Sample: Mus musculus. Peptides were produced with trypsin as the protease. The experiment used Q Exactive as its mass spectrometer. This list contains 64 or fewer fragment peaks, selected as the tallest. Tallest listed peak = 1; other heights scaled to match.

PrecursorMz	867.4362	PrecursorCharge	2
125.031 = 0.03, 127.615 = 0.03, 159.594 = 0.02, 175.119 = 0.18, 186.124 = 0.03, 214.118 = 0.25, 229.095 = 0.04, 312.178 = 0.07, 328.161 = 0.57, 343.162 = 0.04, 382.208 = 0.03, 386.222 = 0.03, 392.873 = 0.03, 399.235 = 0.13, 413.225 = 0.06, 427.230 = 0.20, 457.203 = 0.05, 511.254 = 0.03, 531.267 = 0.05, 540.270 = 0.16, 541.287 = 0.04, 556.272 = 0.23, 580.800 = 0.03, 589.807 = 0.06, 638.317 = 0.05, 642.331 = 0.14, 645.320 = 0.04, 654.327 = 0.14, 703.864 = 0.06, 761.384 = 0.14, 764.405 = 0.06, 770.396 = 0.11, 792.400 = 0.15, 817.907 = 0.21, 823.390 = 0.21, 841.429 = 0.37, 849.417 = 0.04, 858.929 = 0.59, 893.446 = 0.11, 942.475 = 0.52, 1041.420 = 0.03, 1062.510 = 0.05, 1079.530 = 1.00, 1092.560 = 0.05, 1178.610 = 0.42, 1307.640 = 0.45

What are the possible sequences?
1) VNNVEVHTAQTQTHR [0.99]

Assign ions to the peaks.
175.119 → y1
186.124 → a2
214.118 → b2
229.095 → internal NN
312.178 → y2
328.161 → b3
343.162 → internal NVE
399.235 → a4
413.225 → y3
427.230 → b4
457.203 → internal NNVE
531.267 → y9-H2O++
540.270 → y9++
541.287 → y4
556.272 → b5
580.800 → y10-H2O++
589.807 → y10++
638.317 → b6-NH3
642.331 → y5
645.320 → y11-H2O++
654.327 → y11++
703.864 → y12++
764.405 → a7
770.396 → y6
792.400 → b7
817.907 → y14++
841.429 → y7
858.929 → prec-NH3++
893.446 → b8
942.475 → y8
1062.510 → y9-NH3
1079.530 → y9
1178.610 → y10
1307.640 → y11

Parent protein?
Immunoglobulin heavy constant gamma 2A (Ighg2a, P01865), residues 161 to 175; the same sequence is also encoded elsewhere (other genes: 9).